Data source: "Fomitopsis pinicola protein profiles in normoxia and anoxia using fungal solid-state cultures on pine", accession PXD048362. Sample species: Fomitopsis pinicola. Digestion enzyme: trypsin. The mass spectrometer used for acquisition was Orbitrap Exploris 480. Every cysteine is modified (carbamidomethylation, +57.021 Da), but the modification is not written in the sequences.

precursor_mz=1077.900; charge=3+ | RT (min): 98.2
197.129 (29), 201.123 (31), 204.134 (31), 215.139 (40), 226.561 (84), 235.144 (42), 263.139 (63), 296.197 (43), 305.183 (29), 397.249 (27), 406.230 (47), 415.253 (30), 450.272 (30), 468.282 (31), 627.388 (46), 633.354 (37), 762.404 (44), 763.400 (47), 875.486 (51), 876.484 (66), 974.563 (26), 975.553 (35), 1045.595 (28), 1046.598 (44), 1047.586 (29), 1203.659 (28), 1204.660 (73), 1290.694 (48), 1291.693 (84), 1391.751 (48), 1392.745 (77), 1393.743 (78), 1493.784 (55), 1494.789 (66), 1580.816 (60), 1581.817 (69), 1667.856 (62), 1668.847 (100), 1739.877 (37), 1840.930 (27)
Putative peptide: YVLFDNGSLDEATAALNQGADKVVLPLAQAK (confidence 0.60)
Observed mass: 3230.678 Da
Peak labels: 263.139 [b2]; 627.388 [y6]; 235.144 [a2]; 201.123 [y2-NH3]; 1203.659 [y24-NH3(2+)]; 1045.595 [y21-H2O(2+)]
Likely co-fragmented peptide: LTVTASSTTSGTAVIENLTTGK, 2+, precursor 1076.57. Ions: 204.134 [y2]; 215.139 [b2]; 305.183 [y3]; 406.230 [y4]; 415.253 [b4]; 633.354 [y6]; 762.404 [y7]; 875.486 [y8]; 1290.694 [y13]